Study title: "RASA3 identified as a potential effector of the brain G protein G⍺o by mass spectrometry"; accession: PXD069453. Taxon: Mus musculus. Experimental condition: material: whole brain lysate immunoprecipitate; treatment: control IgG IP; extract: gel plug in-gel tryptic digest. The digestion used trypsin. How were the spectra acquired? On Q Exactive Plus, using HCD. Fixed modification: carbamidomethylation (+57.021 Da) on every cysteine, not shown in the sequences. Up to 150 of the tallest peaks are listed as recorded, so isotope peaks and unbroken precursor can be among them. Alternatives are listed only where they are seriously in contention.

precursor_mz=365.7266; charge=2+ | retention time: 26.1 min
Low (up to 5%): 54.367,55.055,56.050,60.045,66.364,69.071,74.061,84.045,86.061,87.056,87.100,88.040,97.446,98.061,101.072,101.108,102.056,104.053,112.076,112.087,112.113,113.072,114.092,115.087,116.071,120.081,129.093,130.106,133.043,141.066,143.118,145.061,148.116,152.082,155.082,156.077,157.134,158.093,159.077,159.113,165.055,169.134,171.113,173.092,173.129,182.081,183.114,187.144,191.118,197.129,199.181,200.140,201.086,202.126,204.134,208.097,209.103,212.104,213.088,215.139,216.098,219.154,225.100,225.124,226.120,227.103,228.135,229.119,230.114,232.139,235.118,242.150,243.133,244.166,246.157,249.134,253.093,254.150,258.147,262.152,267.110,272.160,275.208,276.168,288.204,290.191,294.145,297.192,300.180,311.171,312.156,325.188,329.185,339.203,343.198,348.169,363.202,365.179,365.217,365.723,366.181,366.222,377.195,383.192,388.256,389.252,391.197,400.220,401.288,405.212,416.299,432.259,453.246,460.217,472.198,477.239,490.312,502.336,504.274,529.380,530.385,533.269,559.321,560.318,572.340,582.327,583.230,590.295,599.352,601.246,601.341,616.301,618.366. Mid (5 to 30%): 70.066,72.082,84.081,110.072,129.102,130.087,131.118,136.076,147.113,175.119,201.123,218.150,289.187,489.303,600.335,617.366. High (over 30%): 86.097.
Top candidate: IQTVAAK (confidence 99%)
Chemical formula: C32H59N9O10; Calculated mass: 729.4385 Da; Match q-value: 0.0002; Residues whose order the peaks leave open: none
Fragment matches:
86.097,imm L/I
129.102,y1-H2O+
489.303,y5+
84.081,imm K-NH3
147.113,y1+
289.187,y3+
72.082,imm V
218.150,y2+
600.335,y6-NH3+
201.123,y2-NH3+
617.366,y6+
130.087,y1-NH3+
242.150,b2+
87.100,imm L/I 13C
272.160,y3-NH3+
84.045,imm Q-NH3
225.124,b2-NH3+
143.118,int VA-CO
388.256,y4+
599.352,y6-H2O+
101.072,imm Q
343.198,b3+
74.061,imm T
200.140,y2-H2O+
618.366,y6+ 13C
601.341,y6-NH3+ 13C
171.113,int VA
290.191,y3+ 13C
325.188,b3-H2O+
400.220,int QTVA
300.180,y6-H2O++
148.116,y1+ 13C
311.171,int QTV-H2O
230.114,int QT
130.106,y1-H2O+ 13C
202.126,y2-NH3+ 13C
101.108,imm K
329.185,int QTV
219.154,y2+ 13C
212.104,int QT-H2O